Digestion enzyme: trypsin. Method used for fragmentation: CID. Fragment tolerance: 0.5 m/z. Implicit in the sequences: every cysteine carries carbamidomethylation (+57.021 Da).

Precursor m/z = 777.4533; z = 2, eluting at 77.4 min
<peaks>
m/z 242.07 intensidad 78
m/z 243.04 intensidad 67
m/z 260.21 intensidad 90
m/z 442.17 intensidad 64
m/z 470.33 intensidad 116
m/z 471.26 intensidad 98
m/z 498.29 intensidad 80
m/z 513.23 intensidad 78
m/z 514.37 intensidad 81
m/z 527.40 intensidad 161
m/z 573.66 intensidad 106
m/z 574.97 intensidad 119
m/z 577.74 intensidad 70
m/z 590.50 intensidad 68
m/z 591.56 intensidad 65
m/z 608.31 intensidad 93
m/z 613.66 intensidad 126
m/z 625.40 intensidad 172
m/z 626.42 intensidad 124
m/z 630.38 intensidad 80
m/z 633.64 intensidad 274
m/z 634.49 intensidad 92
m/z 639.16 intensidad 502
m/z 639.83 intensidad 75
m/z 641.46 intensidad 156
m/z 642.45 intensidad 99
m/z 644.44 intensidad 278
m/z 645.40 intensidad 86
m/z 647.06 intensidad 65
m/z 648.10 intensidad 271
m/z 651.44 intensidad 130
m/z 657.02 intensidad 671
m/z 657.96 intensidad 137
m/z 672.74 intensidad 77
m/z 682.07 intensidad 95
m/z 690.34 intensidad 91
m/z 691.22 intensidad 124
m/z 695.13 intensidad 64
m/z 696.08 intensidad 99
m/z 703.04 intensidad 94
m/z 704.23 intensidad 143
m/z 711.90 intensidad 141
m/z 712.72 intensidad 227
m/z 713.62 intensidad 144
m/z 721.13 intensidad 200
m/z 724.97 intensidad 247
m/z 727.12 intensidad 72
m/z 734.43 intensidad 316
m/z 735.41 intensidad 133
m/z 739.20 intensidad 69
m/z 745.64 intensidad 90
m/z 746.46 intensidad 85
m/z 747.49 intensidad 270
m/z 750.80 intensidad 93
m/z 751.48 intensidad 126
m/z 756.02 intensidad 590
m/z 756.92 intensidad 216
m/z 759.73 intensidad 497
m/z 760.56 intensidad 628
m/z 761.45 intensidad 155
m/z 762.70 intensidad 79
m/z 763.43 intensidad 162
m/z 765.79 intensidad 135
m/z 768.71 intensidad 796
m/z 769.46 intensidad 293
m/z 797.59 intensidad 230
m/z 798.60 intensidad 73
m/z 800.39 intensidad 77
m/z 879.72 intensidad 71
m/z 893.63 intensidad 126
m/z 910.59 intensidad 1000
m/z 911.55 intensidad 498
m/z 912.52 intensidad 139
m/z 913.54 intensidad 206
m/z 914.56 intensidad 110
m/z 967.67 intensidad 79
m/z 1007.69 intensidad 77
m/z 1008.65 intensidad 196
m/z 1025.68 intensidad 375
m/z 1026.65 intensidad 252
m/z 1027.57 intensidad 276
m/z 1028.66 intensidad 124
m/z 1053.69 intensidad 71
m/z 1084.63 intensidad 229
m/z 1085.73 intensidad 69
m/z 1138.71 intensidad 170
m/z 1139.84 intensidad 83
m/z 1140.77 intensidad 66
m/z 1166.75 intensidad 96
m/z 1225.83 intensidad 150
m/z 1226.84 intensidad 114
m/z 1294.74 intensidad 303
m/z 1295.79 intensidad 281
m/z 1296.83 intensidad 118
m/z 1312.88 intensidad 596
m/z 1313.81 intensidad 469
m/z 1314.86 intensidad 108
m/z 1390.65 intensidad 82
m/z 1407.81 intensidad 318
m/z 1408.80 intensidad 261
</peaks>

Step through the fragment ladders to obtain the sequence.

For precursor m/z 777.4533 and charge 2+: neutral mass 1552.892 Da.

Reading from the C-terminal end, the y series starts at water plus a proton (19.018):
y2 260.21: +241.19 = a gap consistent with K/Q + L/I
y4 470.33: +210.12 = a gap consistent with L/I + P
y5 527.40: +57.07 = G
y6 641.46: +114.06 = N
y7 797.59: +156.13 = R
y8 910.59: +113.00 = L/I
y9 1025.68: +115.09 = D
y10 1138.71: +113.03 = L/I
y11 1225.83: +87.12 = S
y12 1312.88: +87.05 = S
Final y -> MH+: 241.02 = a gap consistent with K/Q + L/I

b ions read from the N-terminal end; the starting point is a proton (1.007):
b2 242.07: +241.06 = a gap consistent with K/Q + L/I
b(n) 644.44: +402.37 = residues not identified by this step
b(n) 913.54: +269.10 = a gap consistent with L/I + R
b(n) 1027.57: +114.03 = N
b(n) 1084.63: +57.06 = G
b(n) 1294.74: +210.11 = a gap consistent with L/I + P
b(n) 1407.81: +113.07 = L/I
Difference between MH+ less water and the last b ion: 128.08 = K/Q

The steps fix <gap 241.06>SSLDLRNG<gap 210.11>L(K/Q), where a mass stands for residues that they leave open. Leu and Ile weigh the same, so both are written L.

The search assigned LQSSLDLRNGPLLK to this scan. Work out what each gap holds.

LQ weighs 241.143, for the gap of 241.06.
PL weighs 210.137, for the gap of 210.11.
Calculated mass 1552.894 Da; observed 1552.892 Da.

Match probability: 99%
Labelled peaks:
ion	m/z
y8	910.59
prec-H2O++	768.71
y12++	657.02
y12	1312.88
y8 isotope	911.55
y12 isotope	1313.81
y9	1025.68
b13	1407.81
b12	1294.74
b6	644.44
b9	1027.57
b12++ or y12-H2O++	648.10
b13 isotope	1408.80
y9 isotope	1026.65
y7	797.59
b10	1084.63
b8	913.54
y13++	721.13
y9-NH3	1008.65
y10	1138.71
y5	527.40
y6	641.46
y11	1225.83
y8-NH3	893.63
y11++	613.66
b9 isotope	1028.66
y4	470.33
y11 isotope	1226.84
b8 isotope	914.56
y2	260.21
b6 isotope	645.40
y10 isotope	1139.84
b2	242.07
y9-H2O	1007.69
y7 isotope	798.60
b10 isotope	1085.73